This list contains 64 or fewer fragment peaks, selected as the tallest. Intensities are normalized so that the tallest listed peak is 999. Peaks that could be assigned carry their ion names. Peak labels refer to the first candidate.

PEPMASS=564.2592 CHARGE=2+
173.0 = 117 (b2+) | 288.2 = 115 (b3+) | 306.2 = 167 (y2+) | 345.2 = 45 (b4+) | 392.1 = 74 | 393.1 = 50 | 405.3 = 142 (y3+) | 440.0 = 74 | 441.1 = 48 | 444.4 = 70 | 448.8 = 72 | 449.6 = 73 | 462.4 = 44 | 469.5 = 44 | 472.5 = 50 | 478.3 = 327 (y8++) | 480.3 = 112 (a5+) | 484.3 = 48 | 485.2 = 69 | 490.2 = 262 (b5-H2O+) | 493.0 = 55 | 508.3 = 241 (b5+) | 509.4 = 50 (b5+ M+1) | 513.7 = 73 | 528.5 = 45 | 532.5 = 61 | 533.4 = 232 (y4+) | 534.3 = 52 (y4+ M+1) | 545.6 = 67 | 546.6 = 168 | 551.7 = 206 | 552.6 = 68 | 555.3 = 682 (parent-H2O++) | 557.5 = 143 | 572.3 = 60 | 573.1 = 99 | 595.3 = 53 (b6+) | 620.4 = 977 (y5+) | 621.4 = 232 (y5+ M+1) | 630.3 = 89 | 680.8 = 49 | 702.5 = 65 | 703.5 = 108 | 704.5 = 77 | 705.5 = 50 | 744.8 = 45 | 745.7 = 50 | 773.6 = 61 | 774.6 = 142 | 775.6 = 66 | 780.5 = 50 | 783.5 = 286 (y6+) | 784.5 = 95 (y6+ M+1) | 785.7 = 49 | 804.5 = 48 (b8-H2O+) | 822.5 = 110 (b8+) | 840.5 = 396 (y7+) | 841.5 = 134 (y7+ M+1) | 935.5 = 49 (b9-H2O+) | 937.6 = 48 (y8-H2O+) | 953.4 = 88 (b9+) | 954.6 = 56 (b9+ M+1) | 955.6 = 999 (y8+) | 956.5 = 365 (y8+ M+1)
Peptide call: TADGYSQVMR (0.99)
Mods: none | Chemical formula: C46H74N14O17S | Precursor mass error: -3.4 ppm | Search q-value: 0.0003 | Organism: Bacillus subtilis | Residues the ladder does not order: T1-A2

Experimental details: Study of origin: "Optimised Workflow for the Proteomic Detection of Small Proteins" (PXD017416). The sample is from Bacillus subtilis subsp. subtilis str. 168. Sample details: strain: 168 trp+; material: cells (intracellular proteins); extract: Arg-C digest; method: LTQ Orbitrap Elite, CID. Acquired with CID fragmentation. Fragment masses are of low resolution, good to about 0.5 m/z.